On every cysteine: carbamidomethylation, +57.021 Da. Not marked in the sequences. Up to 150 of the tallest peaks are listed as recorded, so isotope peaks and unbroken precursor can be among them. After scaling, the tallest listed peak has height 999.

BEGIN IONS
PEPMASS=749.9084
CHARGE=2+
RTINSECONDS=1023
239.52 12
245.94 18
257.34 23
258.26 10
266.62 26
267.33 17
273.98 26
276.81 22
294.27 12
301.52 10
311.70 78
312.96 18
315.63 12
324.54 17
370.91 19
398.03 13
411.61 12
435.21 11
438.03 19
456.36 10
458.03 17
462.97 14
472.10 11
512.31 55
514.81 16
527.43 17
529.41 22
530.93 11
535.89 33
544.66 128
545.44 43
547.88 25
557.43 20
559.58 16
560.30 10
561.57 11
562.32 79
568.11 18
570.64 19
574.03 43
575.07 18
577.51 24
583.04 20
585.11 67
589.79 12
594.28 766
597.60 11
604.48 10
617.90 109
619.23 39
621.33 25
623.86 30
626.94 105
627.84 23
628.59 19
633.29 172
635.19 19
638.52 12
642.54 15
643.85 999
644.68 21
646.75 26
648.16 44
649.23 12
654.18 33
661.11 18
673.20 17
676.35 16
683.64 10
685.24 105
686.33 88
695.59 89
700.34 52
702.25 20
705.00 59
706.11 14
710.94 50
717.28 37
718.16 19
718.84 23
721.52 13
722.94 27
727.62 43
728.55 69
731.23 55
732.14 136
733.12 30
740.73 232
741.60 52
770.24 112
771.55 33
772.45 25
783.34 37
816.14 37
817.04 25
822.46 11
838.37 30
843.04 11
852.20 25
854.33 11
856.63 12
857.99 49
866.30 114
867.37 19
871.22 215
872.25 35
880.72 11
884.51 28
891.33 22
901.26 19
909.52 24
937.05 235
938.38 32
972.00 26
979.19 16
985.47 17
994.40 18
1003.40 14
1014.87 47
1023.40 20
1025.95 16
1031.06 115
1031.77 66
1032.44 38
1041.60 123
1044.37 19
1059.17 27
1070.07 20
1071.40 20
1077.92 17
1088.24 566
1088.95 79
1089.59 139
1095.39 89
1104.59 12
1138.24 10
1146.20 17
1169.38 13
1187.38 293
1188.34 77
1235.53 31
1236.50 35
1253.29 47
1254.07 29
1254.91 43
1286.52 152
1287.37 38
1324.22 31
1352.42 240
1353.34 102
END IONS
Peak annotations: 562.32 y6, 633.29 y7, 770.24 y8, 871.22 y9, 1031.06 y10, 1088.24 y11, 544.66 y11^2+, 1187.38 y12, 594.28 y12^2+, 1286.52 y13, 643.85 y13^2+, 866.30 b8, 1095.39 b11, 1352.42 b14, 1071.40 y11-NH3, 1235.53 b13-H2O, 740.73 p-H2O^2+, 867.37 b8 isotope, 872.25 y9 isotope, 1188.34 y12 isotope, 1287.37 y13 isotope, 1353.34 b14 isotope
Peptide call: VIVVGCTHAGTSAVK
Confidence in the match: 99%
Other possibilities: none
Modified residues: only the fixed ones
Calculated mass: 1497.7973 Da
Intensity explained: 53%
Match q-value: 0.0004
Protein match: NADPH-dependent 2,4-dienoyl-CoA reductase/sulfur reductase-like enzyme (C8U37_10186, A0A2T5IR02)
Observed mass: 1497.802 Da

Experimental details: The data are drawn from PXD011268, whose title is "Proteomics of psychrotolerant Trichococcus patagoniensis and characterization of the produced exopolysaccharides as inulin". Taxonomy: Trichococcus patagoniensis. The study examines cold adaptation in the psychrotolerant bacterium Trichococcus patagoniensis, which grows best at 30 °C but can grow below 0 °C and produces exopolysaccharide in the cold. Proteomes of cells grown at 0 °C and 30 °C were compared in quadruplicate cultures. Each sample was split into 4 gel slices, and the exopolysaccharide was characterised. Conditions of this sample: strain: DSM 18806T; material: cells; treatment: growth at 30 °C; extract: French press lysate, in-gel tryptic digest; fraction: gel slice b. Digestion was done with trypsin. Instrument = LTQ Orbitrap; fragmentation = CID. The fragment scans are low resolution (about ±0.5 m/z).